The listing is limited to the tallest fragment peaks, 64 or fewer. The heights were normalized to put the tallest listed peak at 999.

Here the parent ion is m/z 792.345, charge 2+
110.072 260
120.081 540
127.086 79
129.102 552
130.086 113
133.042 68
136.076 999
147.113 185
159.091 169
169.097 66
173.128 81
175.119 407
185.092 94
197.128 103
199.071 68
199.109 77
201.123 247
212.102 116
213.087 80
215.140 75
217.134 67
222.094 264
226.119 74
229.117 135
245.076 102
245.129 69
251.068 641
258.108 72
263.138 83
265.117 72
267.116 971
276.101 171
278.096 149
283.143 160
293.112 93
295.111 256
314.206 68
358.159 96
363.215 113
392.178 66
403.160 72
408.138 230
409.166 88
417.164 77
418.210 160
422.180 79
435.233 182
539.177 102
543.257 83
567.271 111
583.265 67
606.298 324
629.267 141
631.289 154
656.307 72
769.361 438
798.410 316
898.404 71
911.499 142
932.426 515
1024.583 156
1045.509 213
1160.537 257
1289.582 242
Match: MYEDLYYGNPYR
Posterior probability: 99%
Could also be: none close
Formula: C73H98N16O22S
Calculated mass: 1582.6762 Da
Explained intensity: 50%
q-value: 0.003
Precursor neutral mass: 1582.675 Da
Termini: one end was not made by the enzyme
Order taken from the database: M1-Y2, G8-N9, P10-Y11
Identified fragments: 136.076 immonium Y | 175.119 y1 | 201.123 internal DL-CO | 212.102 internal NP | 229.117 internal DL | 245.076 internal ED | 265.117 internal YE-CO | 267.116 a2 | 293.112 internal YE | 295.111 b2 | 358.159 internal EDL | 392.178 internal DLY | 408.138 internal YED | 418.210 y3-NH3 | 435.233 y3 | 539.177 b4 | 606.298 y5 | 769.361 y6 | 932.426 y7 | 1045.509 y8 | 1160.537 y9 | 1289.582 y10

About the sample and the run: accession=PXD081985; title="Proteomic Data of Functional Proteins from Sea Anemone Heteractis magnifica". Experimental condition: organism: Heteractis magnifica; material: tentacle tissue. For digestion, trypsin was used. Spectra were recorded on Q Exactive using HCD fragmentation.